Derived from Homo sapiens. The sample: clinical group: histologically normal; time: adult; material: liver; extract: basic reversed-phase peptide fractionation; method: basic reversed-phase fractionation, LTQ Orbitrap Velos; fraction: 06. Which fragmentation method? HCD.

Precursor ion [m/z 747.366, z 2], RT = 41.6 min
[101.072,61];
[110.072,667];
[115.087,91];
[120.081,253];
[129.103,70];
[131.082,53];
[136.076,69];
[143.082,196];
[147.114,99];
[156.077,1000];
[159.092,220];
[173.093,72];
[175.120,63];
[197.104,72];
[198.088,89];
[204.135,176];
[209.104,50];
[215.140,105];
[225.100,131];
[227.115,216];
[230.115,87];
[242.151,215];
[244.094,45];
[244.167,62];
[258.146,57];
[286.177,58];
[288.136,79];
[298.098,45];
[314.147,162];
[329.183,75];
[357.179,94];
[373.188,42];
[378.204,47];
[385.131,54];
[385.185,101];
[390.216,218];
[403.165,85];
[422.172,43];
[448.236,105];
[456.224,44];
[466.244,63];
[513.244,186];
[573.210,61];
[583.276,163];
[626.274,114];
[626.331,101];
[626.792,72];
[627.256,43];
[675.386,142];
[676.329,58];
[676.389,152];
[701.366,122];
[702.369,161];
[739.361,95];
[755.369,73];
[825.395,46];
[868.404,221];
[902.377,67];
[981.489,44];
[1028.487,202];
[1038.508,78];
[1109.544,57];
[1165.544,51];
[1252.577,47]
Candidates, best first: {"[Carbamyl]-VVSHC[Carbamidomethyl]LELGAASAH": "99%"}
Backbone bonds with an ion: 13 of 13 | Source protein: 11-beta-hydroxysteroid dehydrogenase 1 (HSD11B1, P28845) | Species: Homo sapiens | Measured neutral mass: 1492.717 Da
Annotation:
| m/z | ion |
|---|---|
| 156.077 | y1+ |
| 110.072 | imm H |
| 868.404 | b7+ |
| 227.115 | y2+ |
| 242.151 | b2+ |
| 1028.487 | y10+ |
| 143.082 | b1+ |
| 513.244 | y6+ |
| 583.276 | y11++ |
| 314.147 | y3+ |
| 225.100 | SH internal |
| 626.274 | b5+ |
| 448.236 | b4-H2O+ |
| 626.331 | y7+ |
| 385.185 | y4+ |
| 739.361 | b6+ |
| 115.087 | a1+ |
| 230.115 | AAS internal |
| 403.165 | C[Carbamidomethyl]LE internal |
| 1038.508 | b9+ |
| 329.183 | b3+ |
| 755.369 | y8+ |
| 626.792 | y12++ |
| 197.104 | SH-CO internal |
| 466.244 | b4+ |
| 676.329 | y13++ |
| 1109.544 | b10+ |
| 385.131 | SHC[Carbamidomethyl] internal |
| 1165.544 | y11+ |
| 209.104 | y2-H2O+ |
| 1252.577 | y12+ |
| 298.098 | HC[Carbamidomethyl] internal |
| 456.224 | y5+ |
| 981.489 | b8+ |